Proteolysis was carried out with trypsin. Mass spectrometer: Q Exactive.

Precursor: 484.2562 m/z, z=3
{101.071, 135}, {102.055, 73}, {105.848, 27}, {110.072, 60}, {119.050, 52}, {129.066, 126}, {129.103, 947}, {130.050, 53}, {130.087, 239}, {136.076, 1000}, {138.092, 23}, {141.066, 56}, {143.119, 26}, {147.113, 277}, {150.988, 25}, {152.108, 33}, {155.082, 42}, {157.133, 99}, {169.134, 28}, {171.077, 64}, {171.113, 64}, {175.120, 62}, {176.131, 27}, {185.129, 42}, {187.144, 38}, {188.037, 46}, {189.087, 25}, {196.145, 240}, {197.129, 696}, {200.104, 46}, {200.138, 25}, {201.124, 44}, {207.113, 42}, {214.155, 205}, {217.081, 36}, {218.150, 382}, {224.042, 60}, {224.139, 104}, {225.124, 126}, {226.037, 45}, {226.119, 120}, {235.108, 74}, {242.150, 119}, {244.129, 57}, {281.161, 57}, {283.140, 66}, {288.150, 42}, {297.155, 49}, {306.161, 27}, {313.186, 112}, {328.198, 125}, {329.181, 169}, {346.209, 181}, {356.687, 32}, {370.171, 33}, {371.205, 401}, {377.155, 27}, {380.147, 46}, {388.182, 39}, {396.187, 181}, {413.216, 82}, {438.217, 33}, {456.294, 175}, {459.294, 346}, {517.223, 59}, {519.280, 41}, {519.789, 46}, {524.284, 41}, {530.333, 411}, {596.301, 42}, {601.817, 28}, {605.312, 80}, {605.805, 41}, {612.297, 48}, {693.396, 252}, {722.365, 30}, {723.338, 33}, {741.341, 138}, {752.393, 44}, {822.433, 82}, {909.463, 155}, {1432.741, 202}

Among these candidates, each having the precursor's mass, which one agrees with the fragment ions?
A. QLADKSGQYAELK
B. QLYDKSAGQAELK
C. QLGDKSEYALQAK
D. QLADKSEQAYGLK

It's C: QLGDKSEYALQAK. Matched b and y ion counts: 4 for A, 3 for B, 11 for C and 4 for D.

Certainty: very high
Annotated peaks:
m/z 101.071: a1
m/z 102.055: imm. E
m/z 129.103: y1-H2O
m/z 130.087: y1-NH3
m/z 136.076: imm. Y
m/z 143.119: LG-CO internal
m/z 147.113: y1
m/z 157.133: AL-CO internal
m/z 171.113: LG internal
m/z 185.129: AL internal
m/z 189.087: SE-CO internal
m/z 200.104: QA internal
m/z 200.138: y2-H2O
m/z 201.124: y2-NH3
m/z 207.113: YA-CO internal
m/z 214.155: a2
m/z 217.081: SE internal
m/z 218.150: y2
m/z 224.139: b2-H2O
m/z 225.124: b2-NH3
m/z 235.108: YA internal
m/z 242.150: b2
m/z 244.129: DK internal
m/z 281.161: b3-H2O
m/z 306.161: b6-H2O++
m/z 313.186: ALQ internal
m/z 328.198: y3-H2O
m/z 329.181: y3-NH3
m/z 346.209: y3
m/z 380.147: SEY internal
m/z 388.182: GDKS internal
m/z 396.187: b4-H2O
m/z 459.294: y4
m/z 519.280: y9++
m/z 524.284: b5-H2O
m/z 530.333: y5
m/z 596.301: y11-H2O++
m/z 605.312: y11++
m/z 612.297: b6-NH3
m/z 693.396: y6
m/z 741.341: b7-NH3
m/z 822.433: y7
m/z 909.463: y8